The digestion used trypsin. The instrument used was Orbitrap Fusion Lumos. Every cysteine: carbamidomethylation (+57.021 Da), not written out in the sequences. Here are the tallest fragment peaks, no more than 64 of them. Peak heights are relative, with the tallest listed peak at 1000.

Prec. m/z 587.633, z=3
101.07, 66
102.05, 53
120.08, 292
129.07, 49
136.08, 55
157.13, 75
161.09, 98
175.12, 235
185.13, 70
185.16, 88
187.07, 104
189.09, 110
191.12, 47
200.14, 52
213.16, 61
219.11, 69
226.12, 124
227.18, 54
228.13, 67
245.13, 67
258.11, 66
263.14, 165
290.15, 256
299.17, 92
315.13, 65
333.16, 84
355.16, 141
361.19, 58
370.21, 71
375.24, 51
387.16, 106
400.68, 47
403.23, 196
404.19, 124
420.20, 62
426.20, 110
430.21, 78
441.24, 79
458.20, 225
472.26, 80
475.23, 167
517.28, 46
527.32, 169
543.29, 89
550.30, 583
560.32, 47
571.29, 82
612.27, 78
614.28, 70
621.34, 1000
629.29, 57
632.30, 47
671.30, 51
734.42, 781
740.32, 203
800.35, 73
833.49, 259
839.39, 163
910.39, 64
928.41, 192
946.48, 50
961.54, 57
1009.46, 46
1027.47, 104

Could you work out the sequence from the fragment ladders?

The neutral mass is 1759.877 Da for the 3+ precursor at m/z 587.633.

y-ion ladder, read starting at the C-terminus, from H2O plus a proton (19.018):
y1 175.12: +156.10 = R
y2 290.15: +115.03 = D
y3 403.23: +113.08 = L/I
y4 550.30: +147.07 = F
y5 621.34: +71.04 = A
y6 734.42: +113.08 = L/I
y7 833.49: +99.07 = V
Whole peptide (MH+) minus the last y ion: 927.39 = a gap, not read here

b ions, from the N-terminus, starting at a proton (1.007):
b2 189.09: +188.08 = a gap (could be S + T, in either order)
b? 614.28: +425.19 = a gap, not read here
b? 671.30: +57.02 = G
b? 800.35: +129.05 = E
b? 928.41: +128.06 = Q
b? 1027.47: +99.06 = V

Sequence with mass gaps: <gap 188.08><gap 425.19>GEQVLAFLDR. L is written for L/I.

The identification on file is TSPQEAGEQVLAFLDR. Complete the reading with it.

188.08 Da is TS, whose residues add up to 188.080.
425.19 Da is PQEA, whose residues add up to 425.191.
Calculated mass 1759.874 Da; observed 1759.877 Da.

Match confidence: 0.99
Assigned peaks: 621.34 [y5] | 734.42 [y6] | 550.30 [y4] | 120.08 [immonium F] | 833.49 [y7] | 290.15 [y2] | 175.12 [y1] | 403.23 [y3] | 928.41 [b9] | 355.16 [internal PQE] | 226.12 [internal PQ] | 189.09 [b2] | 426.20 [internal PQEA] | 187.07 [internal GE] | 1027.47 [b10] | 161.09 [a2] | 185.16 [internal VL-28] | 612.27 [internal PQEAGE] | 157.13 [internal LA-28] | 800.35 [b8] | 614.28 [b6] | 185.13 [internal LA] | 219.11 [internal AF] | 228.13 [internal QV] | 101.07 [immonium Q] | 258.11 [internal QE] | 315.13 [internal GEQ] | 910.39 [b9-18] | 213.16 [internal VL] | 102.05 [immonium E] | 200.14 [internal QV-28] | 671.30 [b7] | 129.07 [internal AG] | 191.12 [internal AF-28] | 1009.46 [b10-18]